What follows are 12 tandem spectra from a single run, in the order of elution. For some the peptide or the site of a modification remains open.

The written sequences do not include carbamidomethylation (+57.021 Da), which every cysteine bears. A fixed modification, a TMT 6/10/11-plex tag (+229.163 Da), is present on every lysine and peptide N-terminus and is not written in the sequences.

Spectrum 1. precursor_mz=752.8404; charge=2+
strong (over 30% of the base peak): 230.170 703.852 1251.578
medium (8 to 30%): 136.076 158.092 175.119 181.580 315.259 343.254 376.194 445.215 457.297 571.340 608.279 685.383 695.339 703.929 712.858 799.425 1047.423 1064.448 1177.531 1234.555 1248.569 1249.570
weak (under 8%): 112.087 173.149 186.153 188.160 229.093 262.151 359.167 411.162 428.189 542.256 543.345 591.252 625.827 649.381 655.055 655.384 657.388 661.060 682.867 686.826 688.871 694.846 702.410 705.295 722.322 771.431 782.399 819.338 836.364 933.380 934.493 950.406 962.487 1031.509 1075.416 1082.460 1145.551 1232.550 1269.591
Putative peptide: INNNNYS[Phospho]NSR 99%
Formula: C55[13C]4H95N19[15N]O24P
Calculated monoisotopic mass: 1503.6670 Da
Precursor mass error: -0.5 ppm
Protein's organism: Plasmodium falciparum
Neutral mass: 1503.666 Da
Order taken from the database: none
Fragment matches: 175.119 is y1 | 262.151 is y2 | 376.194 is y3 | 343.254 is b1 | 457.297 is b2 | 571.340 is b3 | 685.383 is b4 | 799.425 is b5 | 962.487 is b6 | 158.092 is y1-NH3 | 359.167 is y3-NH3 | 445.215 is y4-H3PO4 | 608.279 is y5-H3PO4 | 722.322 is y6-H3PO4 | 836.364 is y7-H3PO4 | 950.406 is y8-H3PO4 | 1064.448 is y9-H3PO4 | 782.399 is b5-NH3 | 1031.509 is b7-H3PO4 | 1145.551 is b8-H3PO4 | 315.259 is a1 | 543.345 is a3 | 657.388 is a4 | 771.431 is a5 | 934.493 is a6 | 703.852 is precursor-H3PO4++ | 229.093 is NN internal | 112.087 is Imm-R-NH3 | 136.076 is Imm-Y | 230.170 is cleaved tag

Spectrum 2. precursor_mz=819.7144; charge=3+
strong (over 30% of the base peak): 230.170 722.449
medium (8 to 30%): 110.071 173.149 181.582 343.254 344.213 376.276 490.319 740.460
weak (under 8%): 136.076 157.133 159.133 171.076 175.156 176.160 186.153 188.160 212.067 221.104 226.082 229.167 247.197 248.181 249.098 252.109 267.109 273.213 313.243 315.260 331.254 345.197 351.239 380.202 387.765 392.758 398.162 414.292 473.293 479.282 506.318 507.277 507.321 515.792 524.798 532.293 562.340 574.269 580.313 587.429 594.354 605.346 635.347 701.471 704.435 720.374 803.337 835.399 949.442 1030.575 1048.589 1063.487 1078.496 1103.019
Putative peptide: KNT[Phospho]MDEHNNDDDNK 99%
Formula: C88[13C]12H161N25[15N]3O39PS
Calculated monoisotopic mass: 2456.1248 Da
Precursor mass error: -1.4 ppm
Protein's organism: Plasmodium falciparum
Neutral mass: 2456.121 Da
Order taken from the database: T3-H7
Fragment matches: 376.276 is y1 | 490.319 is y2 | 605.346 is y3 | 720.374 is y4 | 835.399 is y5 | 949.442 is y6 | 1063.487 is y7 | 587.429 is b1 | 701.471 is b2 | 351.239 is b2++ | 473.293 is y2-NH3 | 392.758 is b3-H3PO4++ | 1030.575 is b5-H3PO4 | 515.792 is b5-H3PO4++ | 580.313 is b6-H3PO4++ | 110.071 is Imm-H | 230.170 is cleaved tag

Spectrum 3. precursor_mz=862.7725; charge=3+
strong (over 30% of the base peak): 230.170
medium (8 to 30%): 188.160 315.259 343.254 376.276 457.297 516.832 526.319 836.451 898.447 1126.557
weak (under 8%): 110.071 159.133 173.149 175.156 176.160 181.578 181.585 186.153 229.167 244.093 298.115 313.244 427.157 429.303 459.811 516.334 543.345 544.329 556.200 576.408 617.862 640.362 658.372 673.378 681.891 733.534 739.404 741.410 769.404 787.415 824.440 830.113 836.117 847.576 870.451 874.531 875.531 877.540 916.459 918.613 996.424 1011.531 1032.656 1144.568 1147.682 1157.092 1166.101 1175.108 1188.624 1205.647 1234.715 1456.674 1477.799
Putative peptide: INS[Phospho]NEEIDQSDNANKK 99%
Formula: C96[13C]12H180N26[15N]3O41P
Calculated monoisotopic mass: 2585.2943 Da
Precursor mass error: +0.5 ppm
Protein's organism: Plasmodium falciparum
Neutral mass: 2585.296 Da
Order taken from the database: S3-E6
Fragment matches: 376.276 is y1 | 733.534 is y2 | 847.576 is y3 | 918.613 is y4 | 459.811 is y4++ | 1032.656 is y5 | 516.832 is y5++ | 1147.682 is y6 | 1234.715 is y7 | 617.862 is y7++ | 681.891 is y8++ | 1477.799 is y9 | 739.404 is y9++ | 343.254 is b1 | 457.297 is b2 | 996.424 is b6 | 673.378 is y8-NH3++ | 526.319 is b3-H3PO4 | 640.362 is b4-H3PO4 | 769.404 is b5-H3PO4 | 898.447 is b6-H3PO4 | 1011.531 is b7-H3PO4 | 1126.557 is b8-H3PO4 | 1456.674 is b11-H3PO4 | 315.259 is a1 | 429.303 is a2 | 830.113 is precursor-H3PO4+++ | 244.093 is NE internal | 543.345 is ANK internal | 230.170 is cleaved tag

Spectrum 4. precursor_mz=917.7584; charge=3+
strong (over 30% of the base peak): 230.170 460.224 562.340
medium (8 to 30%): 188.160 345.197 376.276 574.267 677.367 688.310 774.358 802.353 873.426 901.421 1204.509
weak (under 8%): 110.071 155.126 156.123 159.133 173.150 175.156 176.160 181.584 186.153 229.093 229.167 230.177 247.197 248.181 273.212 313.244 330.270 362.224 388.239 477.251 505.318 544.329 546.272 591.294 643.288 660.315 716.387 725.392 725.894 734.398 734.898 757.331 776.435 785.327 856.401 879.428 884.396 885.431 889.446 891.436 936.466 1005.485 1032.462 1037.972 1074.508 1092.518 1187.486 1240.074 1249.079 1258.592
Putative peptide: DDNNNVMGDKSS[Phospho]CVDGEK 80%; DDNNNVMGDKS[Phospho]SCVDGEK 20%
Protein's organism: Plasmodium falciparum
Neutral mass: 2750.253 Da
Fragment matches for the leading candidate: 376.276 is y1 | 505.318 is y2 | 562.340 is y3 | 677.367 is y4 | 776.435 is y5 | 936.466 is y6 | 345.197 is b1 | 460.224 is b2 | 574.267 is b3 | 688.310 is b4 | 802.353 is b5 | 901.421 is b6 | 1032.462 is b7 | 1204.509 is b9 | 544.329 is y3-H2O | 1005.485 is y7-H3PO4 | 1092.518 is y8-H3PO4 | 725.392 is y9-H3PO4++ | 785.327 is b5-NH3 | 884.396 is b6-NH3 | 1187.486 is b9-NH3 | 546.272 is a3 | 660.315 is a4 | 774.358 is a5 | 873.426 is a6 | 229.093 is NN internal | 230.170 is cleaved tag | 725.894 is y9-H3PO4++ isotope

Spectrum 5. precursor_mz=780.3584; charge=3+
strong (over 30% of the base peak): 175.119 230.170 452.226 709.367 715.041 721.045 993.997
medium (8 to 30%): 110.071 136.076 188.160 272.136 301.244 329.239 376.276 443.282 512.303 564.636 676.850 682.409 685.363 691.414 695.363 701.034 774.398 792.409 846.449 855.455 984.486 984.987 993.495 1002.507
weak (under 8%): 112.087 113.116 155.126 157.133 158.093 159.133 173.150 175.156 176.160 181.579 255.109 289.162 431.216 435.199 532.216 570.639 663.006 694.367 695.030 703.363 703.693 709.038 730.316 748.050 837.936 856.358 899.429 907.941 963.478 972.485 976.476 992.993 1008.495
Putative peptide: VNS[Phospho]FDRKGS[Phospho]YDYNR 99%
Formula: C90[13C]8H151N25[15N]2O35P2
Calculated monoisotopic mass: 2338.0550 Da
Precursor mass error: -0.7 ppm
Protein's organism: Plasmodium falciparum
Neutral mass: 2338.053 Da
Order taken from the database: S3-S9, Y10-D11
Fragment matches: 175.119 is y1 | 289.162 is y2 | 452.226 is y3 | 730.316 is y5 | 329.239 is b1 | 443.282 is b2 | 158.093 is y1-NH3 | 272.136 is y2-NH3 | 435.199 is y3-NH3 | 856.358 is y7-H3PO4 | 685.363 is y9-H3PO4++ | 512.303 is b3-H3PO4 | 774.398 is b5-H3PO4 | 301.244 is a1 | 112.087 is Imm-R-NH3 | 136.076 is Imm-Y | 230.170 is cleaved tag

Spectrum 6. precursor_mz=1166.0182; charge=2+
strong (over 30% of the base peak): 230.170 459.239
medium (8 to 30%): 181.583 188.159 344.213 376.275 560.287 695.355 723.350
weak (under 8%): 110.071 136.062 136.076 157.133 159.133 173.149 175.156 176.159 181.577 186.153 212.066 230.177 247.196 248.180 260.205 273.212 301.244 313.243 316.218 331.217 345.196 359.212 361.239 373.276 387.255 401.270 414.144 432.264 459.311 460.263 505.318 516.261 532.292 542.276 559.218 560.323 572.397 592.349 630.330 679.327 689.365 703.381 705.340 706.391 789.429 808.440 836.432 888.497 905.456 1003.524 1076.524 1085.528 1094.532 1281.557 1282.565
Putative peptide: NDTYIS[Phospho]CTDVM[Oxidation]NSEK 70%; NDTYISCT[Phospho]DVM[Oxidation]NSEK 25%
Protein's organism: Plasmodium falciparum
Neutral mass: 2330.022 Da
Fragment matches for the leading candidate: 376.275 is y1 | 505.318 is y2 | 592.349 is y3 | 706.391 is y4 | 344.213 is b1 | 459.239 is b2 | 560.287 is b3 | 723.350 is b4 | 836.432 is b5 | 689.365 is y4-NH3 | 789.429 is y5-CH4SO | 888.497 is y6-CH4SO | 1003.524 is y7-CH4SO | 542.276 is b3-H2O | 705.340 is b4-H2O | 905.456 is b6-H3PO4 | 1281.557 is b9-H3PO4 | 316.218 is a1 | 532.292 is a3 | 695.355 is a4 | 808.440 is a5 | 136.076 is Imm-Y | 230.170 is cleaved tag | 1282.565 is b9-H3PO4 isotope

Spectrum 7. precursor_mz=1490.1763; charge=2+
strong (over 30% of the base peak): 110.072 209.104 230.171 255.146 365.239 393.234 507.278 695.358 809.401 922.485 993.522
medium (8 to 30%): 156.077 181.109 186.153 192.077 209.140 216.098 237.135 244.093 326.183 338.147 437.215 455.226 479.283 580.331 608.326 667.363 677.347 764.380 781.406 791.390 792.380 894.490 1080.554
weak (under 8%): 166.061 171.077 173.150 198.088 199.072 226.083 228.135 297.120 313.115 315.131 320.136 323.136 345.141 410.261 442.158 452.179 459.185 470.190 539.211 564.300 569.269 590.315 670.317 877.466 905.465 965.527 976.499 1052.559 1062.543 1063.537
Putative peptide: YNTSNLASS[Phospho]STTESSVSGLNTNEAHV 35%; YNTSNLASSS[Phospho]TTESSVSGLNTNEAHV 25%; YNTSNLASSST[Phospho]TESSVSGLNTNEAHV 10%; YNTSNLASSSTTESSVS[Phospho]GLNTNEAHV 10%
Neutral mass: 2978.338 Da
Fragment matches for the leading candidate: 255.146 is y2 | 326.183 is y3 | 455.226 is y4 | 569.269 is y5 | 670.317 is y6 | 393.234 is b1 | 507.278 is b2 | 608.326 is b3 | 695.358 is b4 | 809.401 is b5 | 922.485 is b6 | 993.522 is b7 | 1080.554 is b8 | 237.135 is y2-H2O | 437.215 is y4-H2O | 590.315 is b3-H2O | 677.347 is b4-H2O | 791.390 is b5-H2O | 792.380 is b5-NH3 | 905.465 is b6-NH3 | 976.499 is b7-NH3 | 1062.543 is b8-H2O | 1063.537 is b8-NH3 | 365.239 is a1 | 479.283 is a2 | 580.331 is a3 | 667.363 is a4 | 781.406 is a5 | 894.490 is a6 | 965.527 is a7 | 1052.559 is a8 | 181.109 is AH-CO internal | 198.088 is NT-H2O internal | 209.104 is AH internal | 216.098 is NT internal | 226.083 is NE-H2O internal | 228.135 is NL internal | 244.093 is NE internal | 297.120 is NEA-H2O internal | 315.131 is NEA internal | 320.136 is EAH-H2O internal | 338.147 is EAH internal | 345.141 is TNE internal | 459.185 is NTNE internal | 110.072 is Imm-H | 230.171 is cleaved tag

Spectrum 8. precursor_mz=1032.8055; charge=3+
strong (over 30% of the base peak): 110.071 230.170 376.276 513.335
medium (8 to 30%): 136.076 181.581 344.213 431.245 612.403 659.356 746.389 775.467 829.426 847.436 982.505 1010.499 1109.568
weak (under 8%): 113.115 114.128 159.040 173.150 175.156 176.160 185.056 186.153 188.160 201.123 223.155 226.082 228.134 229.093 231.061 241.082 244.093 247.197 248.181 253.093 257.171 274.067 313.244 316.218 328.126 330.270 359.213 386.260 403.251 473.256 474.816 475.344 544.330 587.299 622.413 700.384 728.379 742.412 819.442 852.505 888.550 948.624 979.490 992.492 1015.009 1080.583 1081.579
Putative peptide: NSLDSTYVSNGSQY[Phospho]S[Phospho]DTIYVHK 15%; NSLDSTYVS[Phospho]NGSQY[Phospho]SDTIYVHK 15%; NSLDSTYVSNGS[Phospho]QY[Phospho]SDTIYVHK 10%; NSLDSTYVS[Phospho]NGSQYS[Phospho]DTIYVHK 10%
Neutral mass: 3095.395 Da
Fragment matches for the leading candidate: 376.276 is y1 | 513.335 is y2 | 257.171 is y2++ | 612.403 is y3 | 775.467 is y4 | 888.550 is y5 | 344.213 is b1 | 431.245 is b2 | 544.330 is b3 | 659.356 is b4 | 746.389 is b5 | 847.436 is b6 | 1010.499 is b7 | 1109.568 is b8 | 728.379 is b5-H2O | 829.426 is b6-H2O | 992.492 is b7-H2O | 316.218 is a1 | 403.251 is a2 | 819.442 is a6 | 982.505 is a7 | 1081.579 is a8 | 201.123 is SL internal | 110.071 is Imm-H | 136.076 is Imm-Y | 230.170 is cleaved tag

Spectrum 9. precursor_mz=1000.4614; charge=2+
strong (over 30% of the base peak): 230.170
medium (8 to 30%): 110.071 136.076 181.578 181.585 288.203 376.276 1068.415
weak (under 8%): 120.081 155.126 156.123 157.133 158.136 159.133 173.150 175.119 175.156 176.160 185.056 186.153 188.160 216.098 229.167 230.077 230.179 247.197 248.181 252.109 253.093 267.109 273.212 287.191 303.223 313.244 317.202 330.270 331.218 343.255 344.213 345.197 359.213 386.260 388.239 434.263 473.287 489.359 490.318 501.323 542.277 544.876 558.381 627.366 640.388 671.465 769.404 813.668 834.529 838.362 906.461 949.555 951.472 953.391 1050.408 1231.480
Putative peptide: TMTCDDDYLS[Phospho]LK 99%
Formula: C76[13C]8H137N16[15N]2O31PS2
Calculated monoisotopic mass: 1998.9085 Da
Precursor mass error: -0.1 ppm
Protein's organism: Plasmodium falciparum
Neutral mass: 1998.908 Da
Order taken from the database: M2-D5, L9-S10
Fragment matches: 376.276 is y1 | 489.359 is y2 | 331.218 is b1 | 838.362 is b5 | 953.391 is b6 | 1068.415 is b7 | 1231.480 is b8 | 558.381 is y3-H3PO4 | 671.465 is y4-H3PO4 | 834.529 is y5-H3PO4 | 949.555 is y6-H3PO4 | 1050.408 is b7-H2O | 303.223 is a1 | 434.263 is a2 | 951.472 is precursor-H3PO4++ | 136.076 is Imm-Y | 230.170 is cleaved tag

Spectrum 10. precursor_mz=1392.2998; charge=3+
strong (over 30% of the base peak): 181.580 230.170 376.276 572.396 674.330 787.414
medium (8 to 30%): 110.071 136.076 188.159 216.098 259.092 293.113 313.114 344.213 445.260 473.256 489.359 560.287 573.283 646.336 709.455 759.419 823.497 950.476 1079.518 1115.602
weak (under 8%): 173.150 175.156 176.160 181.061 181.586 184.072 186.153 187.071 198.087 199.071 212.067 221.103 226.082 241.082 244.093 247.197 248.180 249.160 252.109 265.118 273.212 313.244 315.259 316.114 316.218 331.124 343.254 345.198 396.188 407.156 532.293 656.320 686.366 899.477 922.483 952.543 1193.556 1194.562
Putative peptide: NESNIYENTDNTLSGISNEGEEYIY[Phospho]ENHM[Oxidation]LK 35%; NESNIYENTDNTLSGISNEGEEY[Phospho]IYENHM[Oxidation]LK 15%; NESNIYENTDNTLS[Phospho]GISNEGEEYIYENHM[Oxidation]LK 10%; NESNIYENTDNTLSGIS[Phospho]NEGEEYIYENHM[Oxidation]LK 10%
Neutral mass: 4173.878 Da
Fragment matches for the leading candidate: 376.276 is y1 | 489.359 is y2 | 344.213 is b1 | 473.256 is b2 | 560.287 is b3 | 674.330 is b4 | 787.414 is b5 | 950.476 is b6 | 1079.518 is b7 | 1193.556 is b8 | 572.396 is y3-CH4SO | 709.455 is y4-CH4SO | 823.497 is y5-CH4SO | 952.543 is y6-CH4SO | 656.320 is b4-H2O | 316.218 is a1 | 445.260 is a2 | 532.293 is a3 | 646.336 is a4 | 759.419 is a5 | 922.483 is a6 | 187.071 is EG internal | 198.087 is NT-H2O internal | 216.098 is NT internal | 226.082 is EN-H2O internal | 241.082 is EE-H2O internal | 244.093 is EN internal | 252.109 is NH internal | 259.092 is EE internal | 265.118 is YE-CO internal | 293.113 is YE internal | 313.114 is ESN-H2O internal | 316.114 is EGE internal | 331.124 is ESN internal | 407.156 is YEN internal | 110.071 is Imm-H | 136.076 is Imm-Y | 230.170 is cleaved tag | 1194.562 is b8 isotope

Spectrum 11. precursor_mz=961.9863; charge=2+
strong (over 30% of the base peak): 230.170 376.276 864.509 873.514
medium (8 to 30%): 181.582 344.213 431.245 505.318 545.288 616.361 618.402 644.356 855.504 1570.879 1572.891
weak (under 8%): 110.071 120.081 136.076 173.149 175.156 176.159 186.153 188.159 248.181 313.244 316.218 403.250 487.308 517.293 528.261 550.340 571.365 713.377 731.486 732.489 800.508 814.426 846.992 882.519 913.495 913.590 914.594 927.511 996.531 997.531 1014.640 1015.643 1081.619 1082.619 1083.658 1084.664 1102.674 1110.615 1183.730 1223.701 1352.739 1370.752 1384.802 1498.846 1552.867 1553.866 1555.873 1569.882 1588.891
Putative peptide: NSNVS[Phospho]TLS[Phospho]LLEK 98%
Formula: C71[13C]8H139N17[15N]2O31P2
Calculated monoisotopic mass: 1921.9569 Da
Precursor mass error: +0.6 ppm
Protein's organism: Plasmodium falciparum
Neutral mass: 1921.958 Da
Order taken from the database: S5-S8
Fragment matches: 376.276 is y1 | 505.318 is y2 | 618.402 is y3 | 731.486 is y4 | 344.213 is b1 | 431.245 is b2 | 545.288 is b3 | 644.356 is b4 | 487.308 is y2-H2O | 800.508 is y5-H3PO4 | 913.590 is y6-H3PO4 | 1014.640 is y7-H3PO4 | 528.261 is b3-NH3 | 713.377 is b5-H3PO4 | 814.426 is b6-H3PO4 | 927.511 is b7-H3PO4 | 316.218 is a1 | 403.250 is a2 | 517.293 is a3 | 616.361 is a4 | 230.170 is cleaved tag

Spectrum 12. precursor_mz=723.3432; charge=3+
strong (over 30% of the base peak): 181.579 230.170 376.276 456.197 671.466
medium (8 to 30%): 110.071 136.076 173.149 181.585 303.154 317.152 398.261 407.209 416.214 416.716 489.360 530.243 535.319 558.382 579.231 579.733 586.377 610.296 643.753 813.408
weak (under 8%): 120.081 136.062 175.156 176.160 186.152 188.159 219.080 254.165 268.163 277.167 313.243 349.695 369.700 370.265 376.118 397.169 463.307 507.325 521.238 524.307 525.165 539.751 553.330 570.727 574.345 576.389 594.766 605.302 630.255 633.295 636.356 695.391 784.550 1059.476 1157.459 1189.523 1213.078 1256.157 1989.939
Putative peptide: S[Phospho]VHYDMDEILS[Phospho]LK 99%
Formula: C84[13C]8H150N18[15N]2O33P2S
Calculated monoisotopic mass: 2167.0079 Da
Precursor mass error: -0.1 ppm
Protein's organism: Plasmodium falciparum
Neutral mass: 2167.008 Da
Order taken from the database: V2-H3, Y4-D5, M6-D7, I9-S11
Fragment matches: 376.276 is y1 | 489.360 is y2 | 397.169 is b1 | 633.295 is b3 | 317.152 is b3++ | 456.197 is b5++ | 1157.459 is b7 | 579.231 is b7++ | 643.753 is b8++ | 558.382 is y3-H3PO4 | 671.466 is y4-H3PO4 | 784.550 is y5-H3PO4 | 398.261 is b2-H3PO4 | 535.319 is b3-H3PO4 | 268.163 is b3-H3PO4++ | 349.695 is b4-H3PO4++ | 813.408 is b5-H3PO4 | 407.209 is b5-H3PO4++ | 1059.476 is b7-H3PO4 | 530.243 is b7-H3PO4++ | 594.766 is b8-H3PO4++ | 605.302 is a3 | 376.118 is MDE internal | 525.165 is YDMD internal | 110.071 is Imm-H | 136.076 is Imm-Y | 230.170 is cleaved tag | 579.733 is b7++ isotope

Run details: Sample species: Plasmodium falciparum 3D7. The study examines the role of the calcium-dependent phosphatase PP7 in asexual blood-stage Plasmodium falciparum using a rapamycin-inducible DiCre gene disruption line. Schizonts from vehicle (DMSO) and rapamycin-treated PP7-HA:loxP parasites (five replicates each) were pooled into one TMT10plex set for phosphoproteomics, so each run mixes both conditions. Experimental condition: strain: 3D7 DiCre PP7-HA:loxP; material: schizonts (saponin-lysed parasite pellet); medium: RPMI 1640 with Albumax II in human erythrocytes; extract: SMOAC phosphopeptide enrichment, basic reversed-phase fractionation; tmt channels: vehicle (DMSO) vs rapamycin-induced PP7 disruption, 5 each; fraction: fraction 4. Enzyme used for proteolysis: trypsin. Instrument = Orbitrap Eclipse; fragmentation = HCD.